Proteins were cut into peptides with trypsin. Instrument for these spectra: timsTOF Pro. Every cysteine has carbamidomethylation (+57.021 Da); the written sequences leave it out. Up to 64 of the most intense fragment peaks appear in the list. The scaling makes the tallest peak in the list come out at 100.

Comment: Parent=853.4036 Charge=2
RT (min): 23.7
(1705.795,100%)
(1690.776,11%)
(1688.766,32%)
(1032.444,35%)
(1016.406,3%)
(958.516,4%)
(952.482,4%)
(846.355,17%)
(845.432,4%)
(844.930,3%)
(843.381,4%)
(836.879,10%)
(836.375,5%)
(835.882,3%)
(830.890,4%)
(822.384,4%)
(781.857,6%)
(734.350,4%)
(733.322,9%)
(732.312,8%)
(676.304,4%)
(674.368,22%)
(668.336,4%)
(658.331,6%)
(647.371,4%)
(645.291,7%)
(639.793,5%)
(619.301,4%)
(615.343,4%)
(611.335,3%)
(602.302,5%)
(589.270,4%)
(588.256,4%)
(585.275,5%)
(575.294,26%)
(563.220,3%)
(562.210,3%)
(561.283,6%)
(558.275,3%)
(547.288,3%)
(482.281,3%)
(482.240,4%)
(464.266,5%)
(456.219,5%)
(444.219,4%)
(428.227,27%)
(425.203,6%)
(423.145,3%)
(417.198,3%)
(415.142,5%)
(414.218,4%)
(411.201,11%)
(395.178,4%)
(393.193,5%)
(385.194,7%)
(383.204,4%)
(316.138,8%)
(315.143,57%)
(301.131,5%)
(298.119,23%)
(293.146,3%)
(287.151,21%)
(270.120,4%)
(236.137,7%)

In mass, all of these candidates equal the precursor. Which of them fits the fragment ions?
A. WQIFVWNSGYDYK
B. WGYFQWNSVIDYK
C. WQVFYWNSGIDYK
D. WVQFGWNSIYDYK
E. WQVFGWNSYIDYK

Answer: A, WQIFVWNSGYDYK.

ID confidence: confident
Fragment annotation: a2 at 287.151 | y2-NH3 at 293.146 | b2-NH3 at 298.119 | WN internal at 301.131 | b2 at 315.143 | b3-NH3 at 411.201 | y3 at 425.203 | b3 at 428.227 | b4-NH3 at 558.275 | b4 at 575.294 | y4 at 588.256 | y10^2+ at 639.793 | y5 at 645.291 | b5 at 674.368 | y6 at 732.312 | y7 at 846.355 | y8 at 1032.444 | precursor at 1705.795